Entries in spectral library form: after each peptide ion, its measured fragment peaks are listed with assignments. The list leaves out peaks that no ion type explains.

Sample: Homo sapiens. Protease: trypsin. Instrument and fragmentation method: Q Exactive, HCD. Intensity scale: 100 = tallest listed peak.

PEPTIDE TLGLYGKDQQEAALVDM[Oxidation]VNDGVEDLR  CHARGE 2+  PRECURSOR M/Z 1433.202
136.075 | 4 = imm Y
175.119 | 18 = y1
186.123 | 4 = GK internal
187.144 | 5 = a2
215.139 | 5 = b2
272.160 | 17 = b3
288.202 | 100 = y2
349.186 | 8 = YGK internal
357.249 | 9 = a4
367.233 | 3 = b4-H2O
385.244 | 9 = b4
403.229 | 12 = y3
464.214 | 3 = YGKD internal
520.313 | 5 = a5
530.296 | 5 = b5-H2O
532.272 | 11 = y4
548.307 | 5 = b5
587.318 | 4 = b6-H2O
688.360 | 84 = y6
733.423 | 7 = b7
803.387 | 10 = y7
830.439 | 6 = b8-H2O
848.450 | 21 = b8
917.431 | 17 = y8
976.508 | 8 = b9
1016.499 | 7 = y9
1099.536 | 15 = y10-CH4SO
1104.564 | 7 = b10
1127.549 | 3 = y21-CH4SO++
1159.548 | 5 = y21++
1163.534 | 16 = y10
1209.082 | 3 = y22-CH4SO++
1214.563 | 13 = y11-CH4SO
1233.609 | 7 = b11
1241.080 | 4 = y22++
1278.561 | 16 = y11
1294.135 | 4 = y24-CH4SO++
1304.647 | 6 = b12
1313.632 | 7 = y12-CH4SO
1326.134 | 5 = y24++
1375.685 | 7 = b13
1377.630 | 10 = y12
1401.200 | 32 = parent-CH4SO++
1424.193 | 5 = parent-H2O++
1424.692 | 11 = parent-NH3++
1426.714 | 7 = y13-CH4SO
1488.765 | 6 = b14
1490.715 | 8 = y13
1497.753 | 5 = y14-CH4SO
1561.751 | 7 = y14
1568.790 | 5 = y15-CH4SO
1587.837 | 6 = b15
1632.788 | 6 = y15
1702.863 | 7 = b16
1761.831 | 3 = y16
2132.979 | 3 = y19
Conf.: secure, 99%